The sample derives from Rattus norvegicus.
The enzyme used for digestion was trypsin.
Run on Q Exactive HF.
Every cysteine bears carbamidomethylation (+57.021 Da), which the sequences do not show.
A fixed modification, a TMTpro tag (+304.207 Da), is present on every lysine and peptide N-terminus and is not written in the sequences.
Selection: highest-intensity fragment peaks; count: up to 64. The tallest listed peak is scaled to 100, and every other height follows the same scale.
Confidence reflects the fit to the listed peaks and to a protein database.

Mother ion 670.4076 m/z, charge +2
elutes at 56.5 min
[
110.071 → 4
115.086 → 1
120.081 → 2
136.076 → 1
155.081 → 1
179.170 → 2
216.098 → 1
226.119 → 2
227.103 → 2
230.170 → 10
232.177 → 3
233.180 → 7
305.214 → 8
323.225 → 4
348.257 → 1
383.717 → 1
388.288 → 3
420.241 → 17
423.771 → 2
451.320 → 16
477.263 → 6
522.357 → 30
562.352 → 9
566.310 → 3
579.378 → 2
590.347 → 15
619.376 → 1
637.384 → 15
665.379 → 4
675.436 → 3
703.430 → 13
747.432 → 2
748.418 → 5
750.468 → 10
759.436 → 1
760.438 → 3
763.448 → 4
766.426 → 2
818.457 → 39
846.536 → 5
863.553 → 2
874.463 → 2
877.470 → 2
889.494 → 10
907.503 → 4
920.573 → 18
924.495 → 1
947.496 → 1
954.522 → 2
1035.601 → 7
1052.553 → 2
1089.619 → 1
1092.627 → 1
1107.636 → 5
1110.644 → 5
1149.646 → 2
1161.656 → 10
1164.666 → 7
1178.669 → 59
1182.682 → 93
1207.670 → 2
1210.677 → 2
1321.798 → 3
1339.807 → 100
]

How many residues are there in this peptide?
7 residues long.

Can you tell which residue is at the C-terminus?
Lysine, written K.

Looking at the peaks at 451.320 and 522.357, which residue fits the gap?
Between the peaks lies a gap of 71.037, matching alanine (A), for which the residue mass is 71.037.

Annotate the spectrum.
* 451.320 = y1 +K
* 522.357 = y2 +A
* 637.384 = y3 +D
* 750.468 = y4 +L
* 863.553 = y5 +L
* 920.573 = y6 +G
* 420.241 = b1 +D
* 477.263 = b2 +G
* 590.347 = b3 +L
* 703.430 = b4 +L
* 818.457 = b5 +D
* 889.494 = b6 +A
* 619.376 = y3-H2O
* 423.771 = y5-NH3^2+
* 562.352 = a3
* 675.436 = a4
* 1339.807 = precursor
* 305.214 = whole tag

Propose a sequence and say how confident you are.
DGLLDAK
Conf.: 99%

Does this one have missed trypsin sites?
Missed cleavages: none.